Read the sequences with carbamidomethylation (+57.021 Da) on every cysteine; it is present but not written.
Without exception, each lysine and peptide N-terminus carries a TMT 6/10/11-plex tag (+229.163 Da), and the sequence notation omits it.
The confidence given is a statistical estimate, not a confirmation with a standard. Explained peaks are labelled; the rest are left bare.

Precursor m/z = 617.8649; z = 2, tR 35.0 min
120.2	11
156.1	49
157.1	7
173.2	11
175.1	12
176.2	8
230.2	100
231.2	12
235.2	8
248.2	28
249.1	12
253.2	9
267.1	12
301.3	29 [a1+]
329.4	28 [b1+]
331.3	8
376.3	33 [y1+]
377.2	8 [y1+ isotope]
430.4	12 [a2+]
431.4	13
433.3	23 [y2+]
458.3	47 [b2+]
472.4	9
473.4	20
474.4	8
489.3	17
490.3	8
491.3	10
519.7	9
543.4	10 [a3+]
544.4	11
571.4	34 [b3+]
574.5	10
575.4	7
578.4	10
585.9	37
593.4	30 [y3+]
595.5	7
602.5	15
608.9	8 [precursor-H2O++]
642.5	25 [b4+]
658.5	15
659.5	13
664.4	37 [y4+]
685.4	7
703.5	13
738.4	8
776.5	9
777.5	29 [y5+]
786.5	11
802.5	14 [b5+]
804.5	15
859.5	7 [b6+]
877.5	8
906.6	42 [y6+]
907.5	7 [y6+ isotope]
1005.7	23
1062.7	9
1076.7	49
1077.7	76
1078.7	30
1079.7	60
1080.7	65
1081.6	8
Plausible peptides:
#1 VELACGK (0.99)
PTMs: only the fixed ones | Elemental formula: C48[13C]8H97N11[15N]2O15S | Calculated monoisotopic mass: 1233.7157 Da | Error: -0.4 ppm | Backbone bonds with an ion: 6 of 6 | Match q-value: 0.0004 | Taxon: Homo sapiens

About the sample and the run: The sample derives from Homo sapiens. Enzyme: trypsin. For these measurements the instrument was Orbitrap Fusion and fragmentation was done by HCD. Fragments were measured at unit resolution, so match them within 0.5 m/z.